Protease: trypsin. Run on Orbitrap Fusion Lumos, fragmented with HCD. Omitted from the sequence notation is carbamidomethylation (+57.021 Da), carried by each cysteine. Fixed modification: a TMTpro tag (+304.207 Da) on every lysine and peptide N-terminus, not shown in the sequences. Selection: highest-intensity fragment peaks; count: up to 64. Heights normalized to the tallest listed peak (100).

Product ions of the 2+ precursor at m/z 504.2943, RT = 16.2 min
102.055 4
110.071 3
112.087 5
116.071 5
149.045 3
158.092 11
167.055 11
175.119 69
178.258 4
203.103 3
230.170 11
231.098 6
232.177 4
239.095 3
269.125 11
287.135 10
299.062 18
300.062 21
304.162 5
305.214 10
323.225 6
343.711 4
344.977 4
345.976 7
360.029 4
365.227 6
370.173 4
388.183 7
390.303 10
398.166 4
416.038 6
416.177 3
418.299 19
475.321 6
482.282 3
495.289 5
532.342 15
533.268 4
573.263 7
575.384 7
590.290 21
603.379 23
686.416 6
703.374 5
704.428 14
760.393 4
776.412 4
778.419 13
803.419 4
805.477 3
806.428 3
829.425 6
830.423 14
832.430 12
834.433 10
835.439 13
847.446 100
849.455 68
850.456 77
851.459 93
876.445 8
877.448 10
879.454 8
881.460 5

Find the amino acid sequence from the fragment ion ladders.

Taking the precursor at m/z 504.2943 with its charge of 2+, we get a neutral mass of 1006.574 Da.

y-ion series, C-terminus onward, starting at 19.018 (water plus a proton):
y1 175.119: +156.101 = R
y2 304.162: +129.043 = E
y? 533.268: +229.106 = a gap that could be Q + T
y? 590.290: +57.022 = G
Remaining mass between the last y ion and MH+: 417.29 = L/I with the terminal +304.21

b ladder (N-terminus first), start = proton (1.007):
b1 418.299: +417.292 = L/I with the terminal +304.21
b2 475.321: +57.022 = G
b3 532.342: +57.021 = G
b4 603.379: +71.037 = A
b5 704.428: +101.049 = T
Delta mass, final b ion to full peptide (MH+ minus water): 285.14 = a gap that could be E + R, or V + W

Match: IGGATER, calculated mass 1006.573 Da. The steps do not tell L from I, so the letters chosen there are not shown by the ladders.

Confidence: 99%
Assignments:
175.119 → y1
603.379 → b4
590.290 → y6
418.299 → b1
532.342 → b3
704.428 → b5
158.092 → y1-NH3
305.214 → tag ion
287.135 → y2-NH3
390.303 → a1
575.384 → a4
573.263 → y6-NH3
388.183 → y3-NH3
686.416 → b5-H2O
475.321 → b2
112.087 → immonium R-NH3
304.162 → y2
495.289 → parent-H2O 2+
533.268 → y5
102.055 → immonium E